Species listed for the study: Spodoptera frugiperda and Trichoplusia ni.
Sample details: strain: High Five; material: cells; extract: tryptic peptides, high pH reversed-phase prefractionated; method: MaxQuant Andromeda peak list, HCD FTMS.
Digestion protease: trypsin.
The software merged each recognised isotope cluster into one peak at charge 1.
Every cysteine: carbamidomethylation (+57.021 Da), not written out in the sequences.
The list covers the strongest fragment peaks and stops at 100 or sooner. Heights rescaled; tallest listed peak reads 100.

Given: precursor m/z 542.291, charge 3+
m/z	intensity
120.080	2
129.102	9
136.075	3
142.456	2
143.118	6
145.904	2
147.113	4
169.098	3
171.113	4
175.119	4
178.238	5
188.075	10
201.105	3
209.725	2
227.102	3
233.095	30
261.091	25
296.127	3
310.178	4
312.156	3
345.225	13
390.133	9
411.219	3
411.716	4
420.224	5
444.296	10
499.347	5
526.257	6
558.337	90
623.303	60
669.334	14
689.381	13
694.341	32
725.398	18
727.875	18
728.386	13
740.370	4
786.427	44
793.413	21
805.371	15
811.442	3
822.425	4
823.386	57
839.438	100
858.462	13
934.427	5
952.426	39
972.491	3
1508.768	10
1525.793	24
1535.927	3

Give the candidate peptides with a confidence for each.
#1 VATRPAENPMNVVAR (0.99)

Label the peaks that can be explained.
- 143.12: a2+
- 169.10: int PA
- 171.11: b2+
- 175.12: y1+
- 345.23: y3+
- 411.22: b8-H2O++
- 411.72: b8-NH3++
- 420.22: b8++
- 444.30: y4+
- 558.34: y5+
- 689.38: y6+
- 725.40: b7+
- 727.88: y13++
- 786.43: y7+
- 811.44: a8+
- 822.43: b8-NH3+
- 839.44: b8+
- 1508.77: y14-NH3+
- 1525.79: y14+

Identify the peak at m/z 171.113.
m/z 171.113 = b2+; the first 2 residues (VA), charge 1+.

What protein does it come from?
SFRICE_000613 (LOC118274444, A0A2H1V197, Spodoptera frugiperda), residues 225 to 239; number of other genes with the same peptide: 1.

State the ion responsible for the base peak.
m/z 839.438 = b8+; the first 8 residues (VATRPAEN), charge 1+.